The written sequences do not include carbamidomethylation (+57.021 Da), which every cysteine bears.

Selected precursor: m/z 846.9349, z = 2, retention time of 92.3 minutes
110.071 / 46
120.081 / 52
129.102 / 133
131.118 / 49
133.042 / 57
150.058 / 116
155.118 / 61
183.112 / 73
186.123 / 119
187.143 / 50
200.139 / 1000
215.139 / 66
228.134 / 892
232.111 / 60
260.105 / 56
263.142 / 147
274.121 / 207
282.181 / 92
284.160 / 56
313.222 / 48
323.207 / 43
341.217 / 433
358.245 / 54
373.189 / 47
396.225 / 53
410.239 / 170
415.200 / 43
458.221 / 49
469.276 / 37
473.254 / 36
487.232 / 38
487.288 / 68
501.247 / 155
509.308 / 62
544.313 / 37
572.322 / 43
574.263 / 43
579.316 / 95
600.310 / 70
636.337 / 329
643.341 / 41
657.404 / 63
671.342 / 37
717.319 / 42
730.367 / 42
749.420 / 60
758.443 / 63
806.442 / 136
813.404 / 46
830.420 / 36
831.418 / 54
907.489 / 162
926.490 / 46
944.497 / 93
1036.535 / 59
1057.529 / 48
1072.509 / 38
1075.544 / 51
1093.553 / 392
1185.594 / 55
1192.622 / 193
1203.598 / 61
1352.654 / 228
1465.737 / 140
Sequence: NILCVGETGIGKSTLM (confidence 0.50) or NILCVGETGLGKSTLM (confidence 0.50)
Measured neutral mass: 1691.855 Da
Explained peaks for the leading candidate: 200.139 is a2; 228.134 is b2; 341.217 is b3; 1093.553 is y11; 636.337 is y6; 1352.654 is y13; 274.121 is int. LC; 1192.622 is y12; 907.489 is y9; 501.247 is b4; 263.142 is y2; 1465.737 is y14; 806.442 is y8; 186.123 is int. GK; 150.058 is y1; 579.316 is y5; 600.310 is b5; 215.139 is int. TL; 232.111 is int. CV-CO; 749.420 is y7; 1036.535 is y10; 133.042 is immonium C(cam); 260.105 is int. CV; 1075.544 is y11-H2O; 187.143 is int. TL-CO; 1057.529 is b10; 313.222 is a3; 373.189 is int. LCV; 572.322 is a5; 323.207 is b3-H2O; 473.254 is a4

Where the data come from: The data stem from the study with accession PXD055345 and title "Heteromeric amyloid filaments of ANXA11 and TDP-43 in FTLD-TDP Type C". organism=Homo sapiens. The sample: material: prefrontal cortex, sarkosyl-insoluble filament extract; clinical group: FTLD-TDP type C; extract: sarkosyl-insoluble, chymotrypsin digest; fraction: 1. Cleavage enzyme: chymotrypsin. Instrument: Q Exactive Plus, HCD.